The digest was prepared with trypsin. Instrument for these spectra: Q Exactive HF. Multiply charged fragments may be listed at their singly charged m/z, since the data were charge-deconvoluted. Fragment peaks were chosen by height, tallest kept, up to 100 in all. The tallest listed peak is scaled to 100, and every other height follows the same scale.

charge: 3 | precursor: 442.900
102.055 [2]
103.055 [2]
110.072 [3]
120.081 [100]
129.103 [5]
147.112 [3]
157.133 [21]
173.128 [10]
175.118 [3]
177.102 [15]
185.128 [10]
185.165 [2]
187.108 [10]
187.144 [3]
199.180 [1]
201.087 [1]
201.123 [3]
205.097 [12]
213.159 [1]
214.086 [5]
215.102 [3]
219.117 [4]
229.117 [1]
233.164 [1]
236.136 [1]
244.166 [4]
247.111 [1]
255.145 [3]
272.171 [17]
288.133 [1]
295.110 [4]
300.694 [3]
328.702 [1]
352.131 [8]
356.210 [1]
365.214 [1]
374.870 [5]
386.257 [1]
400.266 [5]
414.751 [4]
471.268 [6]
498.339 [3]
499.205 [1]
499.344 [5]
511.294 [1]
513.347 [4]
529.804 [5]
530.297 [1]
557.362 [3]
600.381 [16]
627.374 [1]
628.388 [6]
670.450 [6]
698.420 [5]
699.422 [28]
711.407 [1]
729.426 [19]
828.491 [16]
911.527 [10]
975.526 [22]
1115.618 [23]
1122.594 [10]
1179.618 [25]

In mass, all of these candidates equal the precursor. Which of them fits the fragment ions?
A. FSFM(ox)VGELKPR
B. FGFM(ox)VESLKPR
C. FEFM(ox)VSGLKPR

Option B.

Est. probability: 99%
Peak assignments:
E immonium: 102.055
F immonium: 120.081
internal SL-CO: 173.128
y1: 175.118
a2: 177.102
internal SL: 201.123
b2: 205.097
internal M(ox)V-CO: 219.117
internal VE: 229.117
internal M(ox)V: 247.111
y2-NH3: 255.145
y2: 272.171
internal FM(ox): 295.110
y5^2: 300.694
internal GFM(ox): 352.131
y6-H2O^2: 356.210
y6^2: 365.214
y9^3: 374.870
y3: 400.266
y7^2: 414.751
b4: 499.205
y4: 513.347
y5: 600.381
y6-H2O: 711.407
y6: 729.426
y7: 828.491
y8-CH4SO: 911.527
y8: 975.526
y10-CH4SO: 1115.618
y9: 1122.594
y10: 1179.618